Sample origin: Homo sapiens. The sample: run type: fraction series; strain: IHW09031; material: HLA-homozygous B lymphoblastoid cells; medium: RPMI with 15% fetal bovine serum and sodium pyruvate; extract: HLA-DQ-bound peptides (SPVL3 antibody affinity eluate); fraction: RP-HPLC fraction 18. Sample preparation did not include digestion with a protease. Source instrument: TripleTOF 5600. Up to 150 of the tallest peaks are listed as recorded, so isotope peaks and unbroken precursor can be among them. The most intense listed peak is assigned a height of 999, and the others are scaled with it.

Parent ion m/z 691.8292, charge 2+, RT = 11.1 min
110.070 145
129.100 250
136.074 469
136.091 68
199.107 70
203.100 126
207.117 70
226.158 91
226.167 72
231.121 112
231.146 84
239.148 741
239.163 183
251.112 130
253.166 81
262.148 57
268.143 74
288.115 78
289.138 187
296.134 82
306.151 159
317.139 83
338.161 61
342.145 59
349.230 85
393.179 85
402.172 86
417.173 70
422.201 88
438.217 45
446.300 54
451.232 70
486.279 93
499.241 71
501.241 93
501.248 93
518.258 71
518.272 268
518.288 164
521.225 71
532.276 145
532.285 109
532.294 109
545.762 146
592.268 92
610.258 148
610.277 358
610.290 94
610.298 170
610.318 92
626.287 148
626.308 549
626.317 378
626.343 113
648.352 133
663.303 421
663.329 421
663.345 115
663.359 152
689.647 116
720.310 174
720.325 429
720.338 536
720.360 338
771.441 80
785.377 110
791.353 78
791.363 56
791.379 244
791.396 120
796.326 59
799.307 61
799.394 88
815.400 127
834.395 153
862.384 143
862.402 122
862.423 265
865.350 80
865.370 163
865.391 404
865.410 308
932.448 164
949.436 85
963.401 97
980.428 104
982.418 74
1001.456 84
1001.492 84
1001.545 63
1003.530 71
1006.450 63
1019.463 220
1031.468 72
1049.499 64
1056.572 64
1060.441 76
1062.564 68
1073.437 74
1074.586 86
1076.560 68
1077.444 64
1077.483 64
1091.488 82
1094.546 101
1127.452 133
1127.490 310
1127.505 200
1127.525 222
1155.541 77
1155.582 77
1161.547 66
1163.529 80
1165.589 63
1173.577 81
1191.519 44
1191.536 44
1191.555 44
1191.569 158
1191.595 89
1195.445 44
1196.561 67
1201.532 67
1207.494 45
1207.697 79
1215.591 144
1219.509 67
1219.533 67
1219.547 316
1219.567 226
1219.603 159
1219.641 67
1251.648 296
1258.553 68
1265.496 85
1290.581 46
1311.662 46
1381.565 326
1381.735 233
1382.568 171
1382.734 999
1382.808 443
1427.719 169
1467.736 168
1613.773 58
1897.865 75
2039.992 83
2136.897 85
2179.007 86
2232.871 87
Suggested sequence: VRFDSDAASQRM
Probability: 99%
Alternatives: nothing close
Elemental formula: C56H91N19O20S
Mass error: +2.2 ppm
Matched intensity: 20%
Backbone bonds with an ion: 8 of 11
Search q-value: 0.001
Protein match: HLA class I histocompatibility antigen, A alpha chain (HLA-A, P04439)
Location: 58-69
Residues the ladder does not order: V1-R2, S5-D6, R11-M12
Fragment matches: y2 306.151, y5 592.268, y6 663.329, y8 865.391, y9 980.428, y10 1127.490, b4 518.272, b6 720.325, b7 791.379, b8 862.402, b9 949.436, b10 1077.483, y2-17 289.138, y9-17 963.401, b2-17 239.148, b4-17 501.248, b9-17 932.448, b10-17 1060.441, b11-18 1215.591, a10 1049.499